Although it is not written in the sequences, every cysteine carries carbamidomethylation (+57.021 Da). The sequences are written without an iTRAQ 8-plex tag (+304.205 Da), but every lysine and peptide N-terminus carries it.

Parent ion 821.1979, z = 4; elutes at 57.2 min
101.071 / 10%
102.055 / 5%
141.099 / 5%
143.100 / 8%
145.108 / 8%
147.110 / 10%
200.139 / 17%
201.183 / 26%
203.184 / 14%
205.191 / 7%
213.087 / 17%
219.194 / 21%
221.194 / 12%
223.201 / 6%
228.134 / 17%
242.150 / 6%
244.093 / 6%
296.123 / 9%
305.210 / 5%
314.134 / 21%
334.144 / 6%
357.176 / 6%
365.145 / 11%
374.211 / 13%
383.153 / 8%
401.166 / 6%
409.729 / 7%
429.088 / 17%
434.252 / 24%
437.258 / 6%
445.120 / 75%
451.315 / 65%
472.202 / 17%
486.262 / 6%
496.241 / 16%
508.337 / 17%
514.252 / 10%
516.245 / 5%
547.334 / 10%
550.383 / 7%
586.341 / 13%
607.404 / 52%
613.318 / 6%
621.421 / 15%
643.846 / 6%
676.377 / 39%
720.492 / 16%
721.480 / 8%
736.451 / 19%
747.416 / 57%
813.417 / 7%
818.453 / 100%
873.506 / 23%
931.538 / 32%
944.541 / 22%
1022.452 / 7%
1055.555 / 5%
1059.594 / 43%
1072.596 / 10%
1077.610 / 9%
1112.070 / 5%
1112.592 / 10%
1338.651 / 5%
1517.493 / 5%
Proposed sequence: ELEAAIQPDTSLVSVM[Oxidation]TVNNEIGVK
Assignment confidence: 99%
Modifications: oxidation on M16; Elemental formula: C128[13C]14H241N35[15N]2O48S; Calculated monoisotopic mass: 3280.7686 Da; Error: -1.9 ppm; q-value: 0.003; Protein: Cysteine desulfurase (Nfs1, Q99P39); Protein positions: 182-206
Fragment matches: 818.453 [b5], 451.315 [y1], 747.416 [b4], 607.404 [y3], 1059.594 [b7], 676.377 [b3], 931.538 [b6], 434.252 [b1], 314.134 [internal PDT], 213.087 [internal PD], 720.492 [y4], 101.071 [imm Q], 547.334 [b2], 514.252 [internal PDTSL], 1077.610 [y7], 296.123 [internal PDT-H2O], 550.383 [y2], 401.166 [internal PDTS], 613.318 [internal PDTSLV], 244.093 [internal NE], 357.176 [internal NEI], 242.150 [internal IQ], 334.144 [internal SVM[Oxidation]], 102.055 [imm E], 305.210 [tag ion]

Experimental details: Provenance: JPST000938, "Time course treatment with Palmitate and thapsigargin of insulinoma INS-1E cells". Organism(s): Rattus rattus. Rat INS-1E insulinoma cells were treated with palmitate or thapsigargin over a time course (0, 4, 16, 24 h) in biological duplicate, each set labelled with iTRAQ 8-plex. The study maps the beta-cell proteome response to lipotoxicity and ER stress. Enzymatic digestion was performed using trypsin. Instrument: LTQ Orbitrap Velos; fragmentation: HCD.